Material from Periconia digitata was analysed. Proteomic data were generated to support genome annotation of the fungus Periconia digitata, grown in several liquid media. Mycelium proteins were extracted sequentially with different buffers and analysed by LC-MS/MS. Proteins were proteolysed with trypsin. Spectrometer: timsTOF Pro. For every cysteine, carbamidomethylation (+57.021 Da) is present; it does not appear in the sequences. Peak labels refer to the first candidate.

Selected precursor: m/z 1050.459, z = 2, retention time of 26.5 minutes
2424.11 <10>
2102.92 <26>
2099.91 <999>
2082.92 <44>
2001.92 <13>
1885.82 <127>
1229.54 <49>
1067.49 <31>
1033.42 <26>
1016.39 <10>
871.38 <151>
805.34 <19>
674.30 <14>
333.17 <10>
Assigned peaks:
2099.91 parent
871.38 y7
1885.82 y17
1229.54 b12
1067.49 y9
1033.42 b10
805.34 b8
674.30 b7
1016.39 b10-NH3
333.17 y3
Top candidate: VDPTSSSMNNPVPDYYGEK
Posterior probability: 0.90
Alternative assignments: n/a
Molecular formula: C90H134N22O34S | Matched intensity: 94% | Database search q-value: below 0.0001 | Protein's organism: Periconia digitata | Neutral mass: 2098.903 Da